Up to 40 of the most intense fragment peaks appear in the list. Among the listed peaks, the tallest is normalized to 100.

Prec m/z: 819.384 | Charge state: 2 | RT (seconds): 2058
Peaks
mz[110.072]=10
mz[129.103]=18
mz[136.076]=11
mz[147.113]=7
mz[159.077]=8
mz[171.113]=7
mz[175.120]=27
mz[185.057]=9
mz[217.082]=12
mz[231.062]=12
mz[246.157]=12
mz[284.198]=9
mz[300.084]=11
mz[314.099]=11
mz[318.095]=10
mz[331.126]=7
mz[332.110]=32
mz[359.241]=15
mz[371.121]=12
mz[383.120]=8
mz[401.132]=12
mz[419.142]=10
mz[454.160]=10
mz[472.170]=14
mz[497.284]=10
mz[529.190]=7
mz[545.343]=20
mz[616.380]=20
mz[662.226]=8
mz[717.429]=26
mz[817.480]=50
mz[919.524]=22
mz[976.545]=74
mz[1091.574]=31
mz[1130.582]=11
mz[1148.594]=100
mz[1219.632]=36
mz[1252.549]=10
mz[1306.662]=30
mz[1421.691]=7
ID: TN(deam)DSAGDGTTTASVLAR [probable, 95%]
Modified residues: deamidation on N2; Elemental formula: C64H108N20O30; Monoisotopic mass: 1636.7540 Da; Intensity explained: 79%; Cleavages seen: 13 of 16; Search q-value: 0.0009; Measured neutral mass: 1636.753 Da
Interpreted peaks:
m/z 1148.59: y12
m/z 976.55: y10
m/z 1219.63: y13
m/z 332.11: b3
m/z 1091.57: y11
m/z 1306.66: y14
m/z 175.12: y1
m/z 717.43: y7
m/z 919.52: y9
m/z 616.38: y6
m/z 545.34: y5
m/z 359.24: y3
m/z 472.17: b5-H2O
m/z 246.16: y2
m/z 401.13: b4-H2O
m/z 217.08: b2
m/z 231.06: int(N(deam)D)
m/z 300.08: int(N(deam)DS-H2O)
m/z 1130.58: y12-H2O
m/z 314.10: b3-H2O
m/z 419.14: b4
m/z 318.10: int(N(deam)DS)
m/z 284.20: int(VLA)
m/z 159.08: int(SA)
m/z 662.23: b7
m/z 529.19: b6-H2O
m/z 331.13: int(DSAG)
m/z 1421.69: y15

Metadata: Protein cleavage by trypsin. Acquired with HCD fragmentation.